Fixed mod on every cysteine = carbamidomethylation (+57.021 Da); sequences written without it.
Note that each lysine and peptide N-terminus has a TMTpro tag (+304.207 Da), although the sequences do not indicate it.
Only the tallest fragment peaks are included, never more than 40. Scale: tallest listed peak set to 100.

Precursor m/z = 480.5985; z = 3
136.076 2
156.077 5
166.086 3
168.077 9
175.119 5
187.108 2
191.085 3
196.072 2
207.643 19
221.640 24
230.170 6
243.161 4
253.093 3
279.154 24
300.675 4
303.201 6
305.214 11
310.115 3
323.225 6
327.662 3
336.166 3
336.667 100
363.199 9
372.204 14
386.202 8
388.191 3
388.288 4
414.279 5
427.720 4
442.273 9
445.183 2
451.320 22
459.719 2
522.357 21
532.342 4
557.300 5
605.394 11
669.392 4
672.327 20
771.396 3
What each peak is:
y1 451.320
y2 522.357
y3 669.392
b1 442.273
b1++ 221.640
b2 557.300
b2++ 279.154
b3 672.327
b3++ 336.667
b4 771.396
b4++ 386.202
b5++ 459.719
y3-CH4SO 605.394
b3-H2O++ 327.662
a1 414.279
whole tag 305.214
Sequence: HDDVM(ox)AK (confidence 99%)
Molecular formula: C49[13C]14H104N12[15N]4O19S
Calculated mass: 1438.7735 Da
Precursor mass error: +0.1 ppm
Intensity explained: 69%
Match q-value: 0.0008
Protein match: 26S proteasome non-ATPase regulatory subunit 1 (Psmd1, O88761)
Protein positions: 721-727

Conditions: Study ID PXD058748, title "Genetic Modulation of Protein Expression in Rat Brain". In terms of species, the sample is from Rattus norvegicus. Digestion was done with trypsin. Spectra from Orbitrap Fusion, fragmentation method HCD.